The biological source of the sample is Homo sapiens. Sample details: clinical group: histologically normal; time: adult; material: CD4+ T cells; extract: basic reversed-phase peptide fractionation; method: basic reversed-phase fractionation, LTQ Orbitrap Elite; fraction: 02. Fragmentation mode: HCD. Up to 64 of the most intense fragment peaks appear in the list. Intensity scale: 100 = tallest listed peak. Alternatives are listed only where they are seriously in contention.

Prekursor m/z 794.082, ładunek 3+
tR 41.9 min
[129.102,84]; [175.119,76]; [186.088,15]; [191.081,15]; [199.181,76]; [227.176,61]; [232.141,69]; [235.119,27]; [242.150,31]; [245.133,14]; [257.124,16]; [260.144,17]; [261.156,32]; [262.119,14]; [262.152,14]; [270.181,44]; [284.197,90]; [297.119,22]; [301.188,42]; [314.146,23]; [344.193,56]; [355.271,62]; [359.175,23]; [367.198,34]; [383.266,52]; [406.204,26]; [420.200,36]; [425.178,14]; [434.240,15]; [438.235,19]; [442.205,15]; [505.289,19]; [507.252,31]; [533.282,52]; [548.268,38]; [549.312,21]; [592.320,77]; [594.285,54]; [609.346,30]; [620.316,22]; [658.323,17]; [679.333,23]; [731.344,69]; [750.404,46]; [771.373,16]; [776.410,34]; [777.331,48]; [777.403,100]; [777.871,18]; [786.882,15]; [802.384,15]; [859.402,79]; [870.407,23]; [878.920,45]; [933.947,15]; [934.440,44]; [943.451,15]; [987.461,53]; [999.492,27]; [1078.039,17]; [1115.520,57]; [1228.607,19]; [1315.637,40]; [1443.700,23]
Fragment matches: y1 = 175.119 | int(QG) = 186.088 | a2 = 199.181 | b2 = 227.176 | int(LQ) = 242.150 | int(QQ) = 257.124 | y2 = 262.152 | int(LGV) = 270.181 | b3 = 284.197 | int(QGQ) = 314.146 | a4 = 355.271 | b4 = 383.266 | y4 = 406.204 | int(QGQQ) = 442.205 | y5 = 507.252 | y6 = 594.285 | y13(2+) = 658.323 | y7 = 731.344 | y15-17(2+) = 777.871 | y8 = 802.384 | y9 = 859.402 | y17-17(2+) = 870.407 | y17(2+) = 878.920 | y18-18(2+) = 933.947 | y18-17(2+) = 934.440 | y10 = 987.461 | y19(2+) = 999.492 | y11 = 1115.520 | y12 = 1228.607 | y13 = 1315.637 | y14 = 1443.700
Leading candidate: LLGVLQGQQQSLQQGAHSTGSSR, probability 99%
Modifications: none
Elemental formula: C98H166N34O35
Calculated monoisotopic mass: 2379.2255 Da
Intensity explained: 53%
Precursor neutral mass: 2379.224 Da
Order taken from the database: L5-Q6, G7-Q9, G20-S21